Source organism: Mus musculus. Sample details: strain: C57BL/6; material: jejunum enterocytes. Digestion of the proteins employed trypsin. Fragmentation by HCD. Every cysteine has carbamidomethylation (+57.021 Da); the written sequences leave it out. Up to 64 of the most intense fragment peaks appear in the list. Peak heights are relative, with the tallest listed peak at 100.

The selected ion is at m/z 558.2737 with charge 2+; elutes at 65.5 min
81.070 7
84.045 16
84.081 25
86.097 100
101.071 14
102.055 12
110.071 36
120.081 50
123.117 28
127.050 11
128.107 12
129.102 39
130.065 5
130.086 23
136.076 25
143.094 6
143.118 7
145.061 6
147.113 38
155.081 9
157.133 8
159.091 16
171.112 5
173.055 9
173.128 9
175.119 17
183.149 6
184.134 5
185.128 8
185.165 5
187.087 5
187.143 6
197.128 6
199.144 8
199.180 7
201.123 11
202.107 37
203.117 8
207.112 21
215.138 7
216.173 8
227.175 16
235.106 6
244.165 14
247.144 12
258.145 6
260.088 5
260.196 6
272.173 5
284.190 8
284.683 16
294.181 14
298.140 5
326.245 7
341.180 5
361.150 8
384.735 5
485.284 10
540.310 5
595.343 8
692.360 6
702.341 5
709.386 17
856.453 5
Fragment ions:
84.08: imm. K-NH3
86.10: imm. L/I
120.08: imm. F
129.10: y1-H2O
130.09: y1-NH3
145.06: a2
147.11: y1
173.06: b2
260.09: b3
294.18: y2
595.34: y5
692.36: y6-NH3
709.39: y6
856.45: y7
Sequence: GDSFNTSLFK (confidence 99%)
Modifications: none; Formula: C50H74N12O17; Observed mass: 1114.533 Da; Peptide ends: one end was not made by the enzyme; Order taken from the database: G1-D2, T6-L8